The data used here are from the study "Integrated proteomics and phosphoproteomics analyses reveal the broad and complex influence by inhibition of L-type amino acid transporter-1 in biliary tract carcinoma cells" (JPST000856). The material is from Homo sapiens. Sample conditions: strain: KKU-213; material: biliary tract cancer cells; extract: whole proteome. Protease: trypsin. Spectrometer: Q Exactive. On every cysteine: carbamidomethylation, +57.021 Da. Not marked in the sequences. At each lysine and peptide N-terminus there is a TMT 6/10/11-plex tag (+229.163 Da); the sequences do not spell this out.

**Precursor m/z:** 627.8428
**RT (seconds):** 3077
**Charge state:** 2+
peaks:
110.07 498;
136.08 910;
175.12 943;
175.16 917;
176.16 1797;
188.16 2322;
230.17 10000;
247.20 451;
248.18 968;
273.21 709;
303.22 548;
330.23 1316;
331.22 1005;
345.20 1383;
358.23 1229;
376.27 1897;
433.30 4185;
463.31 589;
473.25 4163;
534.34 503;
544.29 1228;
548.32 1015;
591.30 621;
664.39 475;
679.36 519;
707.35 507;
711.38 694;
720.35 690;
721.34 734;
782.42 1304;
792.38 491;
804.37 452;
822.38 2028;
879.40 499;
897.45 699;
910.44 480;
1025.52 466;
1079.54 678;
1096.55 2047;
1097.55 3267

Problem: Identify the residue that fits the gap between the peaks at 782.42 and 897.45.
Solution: Difference 115.03, in line with aspartate (D) (residue mass 115.03).

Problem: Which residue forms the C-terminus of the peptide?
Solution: Lysine, written K.

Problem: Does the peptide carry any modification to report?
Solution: No.

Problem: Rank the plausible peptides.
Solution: QDAYDGK
Reliability: confident

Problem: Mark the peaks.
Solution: 230.17 whole tag, 433.30 y2, 473.25 b2, 822.38 b5, 376.27 y1, 330.23 a1, 782.42 y5, 358.23 b1, 544.29 b3, 548.32 y3, 136.08 Imm-Y, 897.45 y6, 711.38 y4, 679.36 a4, 707.35 b4, 879.40 b6, 804.37 b5-H2O

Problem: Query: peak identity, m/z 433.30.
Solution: mz=433.30; ion=y2; description=the last 2 residues (GK), charge 1+

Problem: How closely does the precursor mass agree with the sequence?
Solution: The calculated m/z is 627.8402, so the error is +4.2 ppm.

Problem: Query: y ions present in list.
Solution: y1, y2, y3, y4, y5 and y6.

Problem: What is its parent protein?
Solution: HLA class I histocompatibility antigen, A alpha chain (HLA-A, P04439), residues 139 to 145.